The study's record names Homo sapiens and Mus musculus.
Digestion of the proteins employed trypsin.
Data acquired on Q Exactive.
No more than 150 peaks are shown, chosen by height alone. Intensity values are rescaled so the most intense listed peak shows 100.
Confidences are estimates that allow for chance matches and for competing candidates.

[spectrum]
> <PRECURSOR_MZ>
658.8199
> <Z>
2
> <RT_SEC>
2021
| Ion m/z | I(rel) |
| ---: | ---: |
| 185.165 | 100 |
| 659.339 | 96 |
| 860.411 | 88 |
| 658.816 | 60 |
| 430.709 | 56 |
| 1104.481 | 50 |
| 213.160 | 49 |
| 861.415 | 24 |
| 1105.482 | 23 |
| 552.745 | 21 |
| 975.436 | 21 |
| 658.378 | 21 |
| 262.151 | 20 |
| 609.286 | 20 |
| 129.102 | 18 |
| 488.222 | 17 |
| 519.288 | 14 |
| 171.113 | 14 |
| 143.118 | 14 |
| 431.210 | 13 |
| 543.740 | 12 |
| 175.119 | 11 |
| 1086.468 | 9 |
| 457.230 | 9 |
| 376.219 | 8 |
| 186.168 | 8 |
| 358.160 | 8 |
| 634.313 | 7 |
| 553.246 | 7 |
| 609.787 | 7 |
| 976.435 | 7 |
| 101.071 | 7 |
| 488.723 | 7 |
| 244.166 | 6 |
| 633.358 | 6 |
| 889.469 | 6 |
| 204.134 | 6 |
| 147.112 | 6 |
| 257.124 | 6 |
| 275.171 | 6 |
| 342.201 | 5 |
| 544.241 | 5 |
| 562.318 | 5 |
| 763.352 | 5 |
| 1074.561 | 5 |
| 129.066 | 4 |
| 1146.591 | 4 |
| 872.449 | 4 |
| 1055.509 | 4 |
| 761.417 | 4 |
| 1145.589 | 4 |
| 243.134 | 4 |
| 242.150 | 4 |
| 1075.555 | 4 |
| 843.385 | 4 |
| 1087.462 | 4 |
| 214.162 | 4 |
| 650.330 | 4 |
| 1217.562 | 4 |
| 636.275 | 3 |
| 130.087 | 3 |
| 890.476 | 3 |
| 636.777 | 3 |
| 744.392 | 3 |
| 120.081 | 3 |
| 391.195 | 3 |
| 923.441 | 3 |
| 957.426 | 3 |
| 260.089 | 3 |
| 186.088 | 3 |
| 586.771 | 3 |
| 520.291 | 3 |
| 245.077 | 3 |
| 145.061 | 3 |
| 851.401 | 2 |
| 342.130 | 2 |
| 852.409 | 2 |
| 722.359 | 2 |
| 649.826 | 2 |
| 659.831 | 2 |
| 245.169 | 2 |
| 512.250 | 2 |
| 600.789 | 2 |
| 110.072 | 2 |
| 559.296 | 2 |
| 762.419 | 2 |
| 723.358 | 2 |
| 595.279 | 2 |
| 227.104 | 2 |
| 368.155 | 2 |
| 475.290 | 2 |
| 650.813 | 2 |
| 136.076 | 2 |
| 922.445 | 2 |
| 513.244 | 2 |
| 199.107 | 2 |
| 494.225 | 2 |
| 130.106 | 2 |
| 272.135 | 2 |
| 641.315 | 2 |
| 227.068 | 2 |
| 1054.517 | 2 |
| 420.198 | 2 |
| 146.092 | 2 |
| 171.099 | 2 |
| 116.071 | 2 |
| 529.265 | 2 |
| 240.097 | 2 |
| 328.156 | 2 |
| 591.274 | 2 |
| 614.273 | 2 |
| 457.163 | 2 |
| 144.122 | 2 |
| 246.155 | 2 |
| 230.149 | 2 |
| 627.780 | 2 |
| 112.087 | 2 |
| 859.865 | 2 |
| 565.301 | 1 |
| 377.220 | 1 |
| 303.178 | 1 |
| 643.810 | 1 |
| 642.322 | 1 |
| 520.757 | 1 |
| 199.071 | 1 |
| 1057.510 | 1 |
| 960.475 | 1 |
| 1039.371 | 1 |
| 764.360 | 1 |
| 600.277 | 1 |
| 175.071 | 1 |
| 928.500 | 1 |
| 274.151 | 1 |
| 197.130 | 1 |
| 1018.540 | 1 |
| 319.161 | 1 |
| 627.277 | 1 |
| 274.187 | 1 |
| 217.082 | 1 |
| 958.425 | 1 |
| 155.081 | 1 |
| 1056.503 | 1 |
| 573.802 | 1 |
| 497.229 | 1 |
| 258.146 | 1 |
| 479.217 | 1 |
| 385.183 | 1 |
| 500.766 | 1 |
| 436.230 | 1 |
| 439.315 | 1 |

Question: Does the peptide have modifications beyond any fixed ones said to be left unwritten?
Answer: No, none to report.

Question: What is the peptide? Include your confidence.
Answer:
* VIEDPEDKESR 0.99

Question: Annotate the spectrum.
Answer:
112.09,R-NH3 immonium
175.12,y1
185.17,a2
186.17,a2 isotope
199.07,int ES-H2O
199.11,int PE-CO
213.16,b2
214.16,b2 isotope
217.08,int ES
227.07,int ED-H2O
227.10,int PE
230.15,int KE-CO
243.13,int IE
245.08,int ED
258.15,int KE
262.15,y2
342.13,int EDP
342.20,b3
358.16,int IED
391.20,y3
430.71,y7++
431.21,y7++ isotope
457.23,b4
479.22,y8-H2O++
488.22,y8++
488.72,y8++ isotope
519.29,y4
520.29,y4 isotope
543.74,y9-H2O++
544.24,y9-H2O++ isotope
552.75,y9++
553.25,y9++ isotope
600.28,y10-H2O++
609.29,y10++
609.79,y10++ isotope
634.31,y5
658.82,prec++
763.35,y6
764.36,y6 isotope
843.39,y7-NH3
860.41,y7
861.42,y7 isotope
957.43,y8-H2O
958.43,y8-H2O isotope
975.44,y8
976.44,y8 isotope
1086.47,y9-H2O
1087.46,y9-H2O isotope
1104.48,y9
1105.48,y9 isotope
1217.56,y10

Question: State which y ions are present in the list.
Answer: y1, y2, y3, y4, y5, y6, y7, y8, y9 and y10.

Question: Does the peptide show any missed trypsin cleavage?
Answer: The sequence shows 1: after K8.

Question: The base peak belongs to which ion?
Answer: It is a2 at m/z 185.165: the first 2 residues (VI), charge 1+, minus CO.